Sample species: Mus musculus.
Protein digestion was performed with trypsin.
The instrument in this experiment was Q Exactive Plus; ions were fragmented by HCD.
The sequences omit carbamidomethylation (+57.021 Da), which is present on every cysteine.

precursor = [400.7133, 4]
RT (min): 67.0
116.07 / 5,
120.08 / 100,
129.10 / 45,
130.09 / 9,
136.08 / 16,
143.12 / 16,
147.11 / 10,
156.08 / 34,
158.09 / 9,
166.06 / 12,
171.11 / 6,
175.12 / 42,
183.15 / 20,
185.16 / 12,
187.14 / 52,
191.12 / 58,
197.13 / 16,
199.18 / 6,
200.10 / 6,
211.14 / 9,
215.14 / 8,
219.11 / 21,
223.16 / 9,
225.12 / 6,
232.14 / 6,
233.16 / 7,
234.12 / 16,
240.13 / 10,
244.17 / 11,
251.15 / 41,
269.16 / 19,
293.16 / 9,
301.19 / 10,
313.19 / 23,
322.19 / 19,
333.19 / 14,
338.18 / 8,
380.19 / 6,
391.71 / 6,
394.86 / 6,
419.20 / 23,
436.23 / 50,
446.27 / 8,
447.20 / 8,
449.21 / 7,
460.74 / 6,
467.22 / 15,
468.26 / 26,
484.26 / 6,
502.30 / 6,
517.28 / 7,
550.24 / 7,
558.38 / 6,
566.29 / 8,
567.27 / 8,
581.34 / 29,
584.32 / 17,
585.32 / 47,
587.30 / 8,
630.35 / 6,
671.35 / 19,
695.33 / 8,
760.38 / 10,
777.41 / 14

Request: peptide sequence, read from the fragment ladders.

The precursor at m/z 400.7133, charge 4+, has a neutral mass of 1598.824 Da.

y-ion series, C-terminus onward, starting at 19.018 (water plus a proton):
y1 175.12: +156.10 = R
y2 322.19: +147.07 = F
y3 436.23: +114.04 = N
y4 567.27: +131.04 = M
y6 777.41: +210.14 = a mass that would fit L/I + P
Whole peptide (MH+) minus the last y ion: 822.42 = a gap that this step does not resolve

The b ions, taken from the N-terminus, build up from a proton (1.007):
b2 251.15: +250.14 = a mass that would fit H + L/I
b3 338.18: +87.03 = S
b4 467.22: +129.04 = E
b5 566.29: +99.07 = V
b6 695.33: +129.04 = E

b 695.33 plus y 777.41 differs from the neutral mass plus two protons by 128.10 = K

Together the steps give [250.14]SEVEK[210.14]MNFR, with each open stretch written as its mass.

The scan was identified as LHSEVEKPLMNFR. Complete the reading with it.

The gap of 250.14 is LH, calculated 250.143.
The gap of 210.14 is PL, calculated 210.137.
The peptide's calculated mass is 1598.824 Da.

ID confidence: 99%
Ion assignments: 120.08 = immonium F, 436.23 = y3, 175.12 = y1, 251.15 = b2, 419.20 = y3-NH3, 322.19 = y2, 467.22 = b4, 777.41 = y6, 760.38 = y6-NH3, 223.16 = a2, 158.09 = y1-NH3, 695.33 = b6, 338.18 = b3, 566.29 = b5, 567.27 = y4, 517.28 = b9^2+, 449.21 = b4-H2O, 460.74 = b8^2+